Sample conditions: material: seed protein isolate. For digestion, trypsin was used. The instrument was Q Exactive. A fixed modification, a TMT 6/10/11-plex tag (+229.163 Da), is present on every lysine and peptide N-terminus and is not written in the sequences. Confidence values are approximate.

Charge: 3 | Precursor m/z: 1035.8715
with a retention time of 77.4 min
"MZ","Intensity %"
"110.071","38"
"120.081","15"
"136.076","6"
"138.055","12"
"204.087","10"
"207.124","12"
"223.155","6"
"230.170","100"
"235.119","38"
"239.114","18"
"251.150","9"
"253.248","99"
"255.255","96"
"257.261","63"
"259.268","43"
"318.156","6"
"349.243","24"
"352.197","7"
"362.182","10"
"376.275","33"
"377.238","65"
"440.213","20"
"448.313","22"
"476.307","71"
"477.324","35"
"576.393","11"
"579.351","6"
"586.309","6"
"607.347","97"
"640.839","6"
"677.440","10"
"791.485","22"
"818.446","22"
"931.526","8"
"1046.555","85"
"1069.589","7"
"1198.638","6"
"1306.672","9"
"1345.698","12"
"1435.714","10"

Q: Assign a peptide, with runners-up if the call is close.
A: FVMPGGIDPHTHLEFEFMNTVTK - 99%

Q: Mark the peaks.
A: {"110.071": "imm H", "120.081": "imm F", "207.124": "internal-PH-CO", "223.155": "internal-HL-CO", "230.170": "tag ion", "235.119": "internal-PH", "239.114": "internal-HT", "251.150": "internal-HL", "349.243": "a1", "352.197": "internal-THL", "376.275": "y1", "377.238": "b1", "440.213": "internal-PGGID", "448.313": "a2", "476.307": "b2", "477.324": "y2", "576.393": "y3", "579.351": "a3", "586.309": "internal-PHTHL", "607.347": "b3", "640.839": "b10++", "677.440": "y4", "791.485": "y5", "818.446": "b6", "931.526": "b7", "1046.555": "b8", "1069.589": "y7", "1198.638": "y8", "1345.698": "y9"}

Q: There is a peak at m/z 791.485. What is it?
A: The peak at m/z 791.485 is the ion y5, which here means the last 5 residues (NTVTK), charge 1+.

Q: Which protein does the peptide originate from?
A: dihydropyrimidinase (KIW84_035622, A0A9D4Y2M9, Pisum sativum), residues 418 to 440; the same sequence is also encoded elsewhere (other genes: 6).

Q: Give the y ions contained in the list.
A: y1, y2, y3, y4, y5, y7, y8 and y9.

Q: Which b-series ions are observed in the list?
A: b1, b2, b3, b6, b7, b8 and b10.